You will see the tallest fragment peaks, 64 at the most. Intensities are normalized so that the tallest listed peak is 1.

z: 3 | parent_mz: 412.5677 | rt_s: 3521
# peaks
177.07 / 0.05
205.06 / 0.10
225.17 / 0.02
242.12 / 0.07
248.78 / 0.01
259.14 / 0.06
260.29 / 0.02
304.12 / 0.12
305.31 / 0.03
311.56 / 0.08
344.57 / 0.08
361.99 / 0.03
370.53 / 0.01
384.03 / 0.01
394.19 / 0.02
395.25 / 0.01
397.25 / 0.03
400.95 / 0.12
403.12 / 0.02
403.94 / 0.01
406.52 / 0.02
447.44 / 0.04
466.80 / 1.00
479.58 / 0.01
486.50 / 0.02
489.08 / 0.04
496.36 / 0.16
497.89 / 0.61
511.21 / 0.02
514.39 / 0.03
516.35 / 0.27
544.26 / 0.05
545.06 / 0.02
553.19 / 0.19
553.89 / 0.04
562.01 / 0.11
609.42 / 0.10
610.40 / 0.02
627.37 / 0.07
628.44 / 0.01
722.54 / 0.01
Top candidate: GFVPIIAHPER
Confidence: near certain
Other candidates: none
Molecular formula: C58H90N16O14
Mass error: -0.8 ppm
Bonds covered: 3 of 10
Order not shown by the fragments: G1-F2, V3-I5, A7-R11
Ions assigned: 466.80 (y8++ or b9++); 516.35 (y9++); 496.36 (b5-H2O); 400.95 (y3 or b4); 304.12 (y2 or b3); 609.42 (y5 or b6-H2O); 205.06 (b2); 627.37 (b6); 177.07 (a2); 514.39 (b5); 361.99 (y6++); 628.44 (b6 13C)

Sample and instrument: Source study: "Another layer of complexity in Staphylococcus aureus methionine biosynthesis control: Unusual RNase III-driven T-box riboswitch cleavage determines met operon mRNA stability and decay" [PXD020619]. The sample was prepared from Staphylococcus aureus subsp. aureus str. Newman. Sample details: strain: Newman; material: cells; medium: chemically defined medium without methionine; treatment: methionine addition after methionine deprivation; dose: 10 mM methionine; time: 240 min after methionine addition; method: Orbitrap Elite, label-free. enzyme=trypsin. Fragmentation technique: CID. Fragment m/z values are accurate only to about 0.5.